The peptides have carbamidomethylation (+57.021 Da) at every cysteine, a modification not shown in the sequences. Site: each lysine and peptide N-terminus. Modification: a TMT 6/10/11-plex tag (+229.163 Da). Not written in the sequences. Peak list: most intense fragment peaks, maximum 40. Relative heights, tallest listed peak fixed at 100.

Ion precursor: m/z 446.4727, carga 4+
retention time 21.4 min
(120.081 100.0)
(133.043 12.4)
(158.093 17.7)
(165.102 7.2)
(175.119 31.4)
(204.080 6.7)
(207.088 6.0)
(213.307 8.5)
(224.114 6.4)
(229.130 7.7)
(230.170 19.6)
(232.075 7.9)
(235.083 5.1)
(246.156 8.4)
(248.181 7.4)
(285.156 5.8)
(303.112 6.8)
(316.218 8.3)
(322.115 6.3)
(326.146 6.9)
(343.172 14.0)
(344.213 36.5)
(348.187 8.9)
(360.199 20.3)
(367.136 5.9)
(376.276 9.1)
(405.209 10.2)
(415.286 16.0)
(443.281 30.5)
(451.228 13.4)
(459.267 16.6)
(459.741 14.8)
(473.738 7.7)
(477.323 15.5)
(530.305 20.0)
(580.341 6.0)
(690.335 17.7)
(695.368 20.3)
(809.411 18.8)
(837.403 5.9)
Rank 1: NVHDNHFCAVNAR 0.99
Modified residues: only the fixed ones
Elemental formula: C72[13C]4H116N25[15N]O22S
Calculated monoisotopic mass: 1781.8583 Da
Mass error: +1.9 ppm
Share of listed intensity explained: 81%
Cleavages seen: 12 of 12
Protein match: Coronin-2B (Coro2b, Q8BH44)
Taxon: Mus musculus
Neutral mass: 1781.862 Da
Stretches of unproven order: none
Peak annotations:
mz,ion
175.12,y1
246.16,y2
360.20,y3
459.27,y4
530.31,y5
690.34,y6
837.40,y7
344.21,b1
443.28,b2
580.34,b3
695.37,b4
348.19,b4 2+
809.41,b5
405.21,b5 2+
473.74,b6 2+
158.09,y1-NH3
229.13,y2-NH3
343.17,y3-NH3
316.22,a1
415.29,a2
204.08,int. CA-CO
232.08,int. CA
285.16,int. AVN
367.14,int. HDN
120.08,imm. F
133.04,imm. C(cam)
230.17,cleaved tag

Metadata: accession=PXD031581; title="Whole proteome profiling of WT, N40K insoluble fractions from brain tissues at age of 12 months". Material from Mus musculus was analysed. Sample details: run type: fraction series; material: hippocampus; time: 12 months of age; extract: RIPA-insoluble fraction (8 M urea, 2% SDS); tmt mix: wild type and N40K transgenic; fraction: 36. Enzymatic digestion was performed using trypsin. Instrument: Q Exactive HF; fragmentation: HCD.